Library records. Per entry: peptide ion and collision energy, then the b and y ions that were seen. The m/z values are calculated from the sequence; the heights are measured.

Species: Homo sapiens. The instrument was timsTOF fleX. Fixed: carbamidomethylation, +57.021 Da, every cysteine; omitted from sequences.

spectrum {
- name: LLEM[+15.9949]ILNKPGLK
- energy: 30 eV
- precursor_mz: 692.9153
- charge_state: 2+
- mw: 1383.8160
260.197[100] y2
356.218[76] b3
414.271[72] y4
503.253[59] b4
542.366[78] y5
616.337[74] b5
656.409[11] y6
729.422[11] b6
769.493[22] y7
843.464[74] b7
882.577[49] y8
971.559[33] b8
1029.613[77] y9
1158.655[58] y10
}

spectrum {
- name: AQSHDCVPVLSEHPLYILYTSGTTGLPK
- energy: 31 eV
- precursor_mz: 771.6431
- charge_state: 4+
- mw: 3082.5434
244.166[37] y2
270.114[49] b5^2
380.714[50] y8^2
414.271[48] y4
431.237[78] y9^2
497.724[47] b9^2
512.769[66] y10^2
616.366[39] y6
673.388[43] y7
760.420[56] y8
798.320[26] b7
835.901[34] b15^2
861.468[49] y9
917.433[100] b16^2
973.975[39] b17^2
1024.531[39] y10
1030.517[81] b18^2
1112.049[85] b19^2
}

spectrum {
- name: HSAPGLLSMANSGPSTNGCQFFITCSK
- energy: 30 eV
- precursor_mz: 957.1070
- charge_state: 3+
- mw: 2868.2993
394.175[78] y3
612.296[68] b13^2
676.378[68] b7
755.376[86] y6
763.410[72] b8
811.883[73] b17^2
894.450[100] b9
952.917[91] y17^2
1057.973[73] b21^2
1166.562[33] b12
1188.049[87] b23^2
1247.555[28] y10
}

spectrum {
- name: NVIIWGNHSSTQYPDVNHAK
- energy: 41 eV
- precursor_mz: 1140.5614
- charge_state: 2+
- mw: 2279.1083
327.203[93] b3
568.320[100] y5
626.366[74] b5
780.400[73] y7
1021.521[25] b9
1500.723[40] b13
}

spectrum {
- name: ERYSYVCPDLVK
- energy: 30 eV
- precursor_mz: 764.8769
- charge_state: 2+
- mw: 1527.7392
571.345[51] y5
798.378[35] b6
958.409[100] b7
1080.539[27] y9
1170.488[73] b9
1382.641[67] b11
}

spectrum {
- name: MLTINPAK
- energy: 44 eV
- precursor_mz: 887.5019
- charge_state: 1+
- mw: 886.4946
315.203[92] y3
429.246[67] y4
542.330[62] y5
573.307[100] b5
643.377[54] y6
741.396[38] b7
}

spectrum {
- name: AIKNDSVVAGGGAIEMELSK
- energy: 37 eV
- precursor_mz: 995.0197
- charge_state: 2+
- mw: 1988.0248
736.355[76] y6
827.462[74] b8
977.497[63] y9
1091.540[100] y11
1162.577[58] y12
1261.646[58] y13
1360.714[12] y14
}